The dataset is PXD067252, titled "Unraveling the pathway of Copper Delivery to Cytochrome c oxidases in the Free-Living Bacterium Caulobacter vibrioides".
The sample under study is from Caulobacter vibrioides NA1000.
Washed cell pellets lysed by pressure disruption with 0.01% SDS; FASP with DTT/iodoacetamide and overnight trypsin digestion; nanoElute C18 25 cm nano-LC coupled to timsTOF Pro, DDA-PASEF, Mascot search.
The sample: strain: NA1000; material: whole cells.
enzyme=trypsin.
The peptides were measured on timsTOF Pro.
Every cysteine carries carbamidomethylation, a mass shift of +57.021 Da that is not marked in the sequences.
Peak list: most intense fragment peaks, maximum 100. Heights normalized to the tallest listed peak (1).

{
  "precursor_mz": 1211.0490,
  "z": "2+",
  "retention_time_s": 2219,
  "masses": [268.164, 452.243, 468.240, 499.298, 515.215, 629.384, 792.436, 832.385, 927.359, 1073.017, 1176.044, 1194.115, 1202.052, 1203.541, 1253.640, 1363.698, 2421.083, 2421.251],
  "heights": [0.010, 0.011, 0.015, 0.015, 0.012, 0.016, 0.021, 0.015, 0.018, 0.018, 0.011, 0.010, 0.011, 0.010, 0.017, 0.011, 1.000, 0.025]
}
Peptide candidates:
- AQEDAQDWDASFQHYAAGAAIR (prob. 0.60)
Precursor neutral mass: 2420.083 Da
Annotation:
629.384	y7
792.436	y8
515.215	b5
927.359	b8-NH3
1202.052	precursor-H2O++
2421.083	precursor